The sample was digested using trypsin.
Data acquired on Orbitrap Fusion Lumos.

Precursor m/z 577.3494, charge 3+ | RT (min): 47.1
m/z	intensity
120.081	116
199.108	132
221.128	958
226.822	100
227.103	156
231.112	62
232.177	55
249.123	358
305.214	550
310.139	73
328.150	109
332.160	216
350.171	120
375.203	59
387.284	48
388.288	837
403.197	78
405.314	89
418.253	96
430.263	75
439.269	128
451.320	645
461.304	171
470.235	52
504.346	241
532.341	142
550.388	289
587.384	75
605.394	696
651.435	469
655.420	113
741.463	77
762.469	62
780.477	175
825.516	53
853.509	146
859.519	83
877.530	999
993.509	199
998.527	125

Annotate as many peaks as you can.
y1 +K(+304.21) at 451.320 | y2 +V at 550.388 | y3 +T at 651.435 | y4 +E at 780.477 | y5 +P at 877.530 | y5++ at 439.269 | y6++ +K(+304.21) at 655.420 | y8++ +TA at 741.463 | b2 +TF at 249.123 | b3 +T at 350.171 | b5 +AK(+304.21) at 853.509 | y4-H2O at 762.469 | y5-H2O at 859.519 | y5-H2O++ at 430.263 | b2-H2O at 231.112 | b3-H2O at 332.160 | b4-H2O at 403.197 | b5-H2O++ at 418.253 | a2 at 221.128 | a5 at 825.516 | internal PE-CO at 199.108 | internal PE at 227.103 | internal PET-H2O at 310.139 | internal PET at 328.150 | internal AK(+304.21) at 504.346 | internal TAK(+304.21)-H2O at 587.384 | internal TAK(+304.21) at 605.394 | imm. F at 120.081 | cleaved tag at 305.214

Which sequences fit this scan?
TFTAK(+304.21)PETVK(+304.21) (0.99)